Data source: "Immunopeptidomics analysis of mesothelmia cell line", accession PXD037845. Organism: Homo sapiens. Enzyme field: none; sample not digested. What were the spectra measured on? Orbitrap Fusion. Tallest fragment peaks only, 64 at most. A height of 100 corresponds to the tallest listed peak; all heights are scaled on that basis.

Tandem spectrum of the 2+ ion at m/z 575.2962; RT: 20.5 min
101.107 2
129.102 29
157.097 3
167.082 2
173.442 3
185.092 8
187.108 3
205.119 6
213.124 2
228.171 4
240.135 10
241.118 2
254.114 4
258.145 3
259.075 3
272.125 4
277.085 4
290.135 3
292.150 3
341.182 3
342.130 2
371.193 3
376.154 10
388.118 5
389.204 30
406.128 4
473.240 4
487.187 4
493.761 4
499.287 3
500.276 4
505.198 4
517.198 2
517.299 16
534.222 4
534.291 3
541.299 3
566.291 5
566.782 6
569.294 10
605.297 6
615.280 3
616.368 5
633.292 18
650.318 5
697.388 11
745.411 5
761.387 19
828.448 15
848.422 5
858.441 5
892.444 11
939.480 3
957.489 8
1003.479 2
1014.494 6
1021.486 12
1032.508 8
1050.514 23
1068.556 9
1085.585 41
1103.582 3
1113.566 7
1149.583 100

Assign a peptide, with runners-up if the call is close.
KEM[Oxidation]EVKPSSV [99%]

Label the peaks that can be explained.
a1 (101.107) | y2-H2O (187.108) | y2 (205.119) | b2-H2O (240.135) | b2-NH3 (241.118) | PSS-H2O internal (254.114) | b2 (258.145) | PSS internal (272.125) | y3 (292.150) | b3-CH4SO (341.182) | y4-H2O (371.193) | M[Oxidation]EV internal (376.154) | EM[Oxidation]E-H2O internal (388.118) | y4 (389.204) | EM[Oxidation]E internal (406.128) | b8²⁺ (473.240) | y5-H2O (499.287) | y5-NH3 (500.276) | EM[Oxidation]EV internal (505.198) | b4-NH3 (517.198) | y5 (517.299) | b4 (534.222) | parent-H2O²⁺ (566.291) | parent-NH3²⁺ (566.782) | b5-CH4SO (569.294) | a5 (605.297) | b5-H2O (615.280) | y6 (616.368) | b5 (633.292) | b6-CH4SO (697.388) | y7 (745.411) | b6 (761.387) | y8-CH4SO (828.448) | b7 (858.441) | y8 (892.444) | y9-CH4SO (957.489) | y9-H2O (1003.479) | b9-H2O (1014.494) | y9 (1021.486) | b9 (1032.508) | parent (1149.583)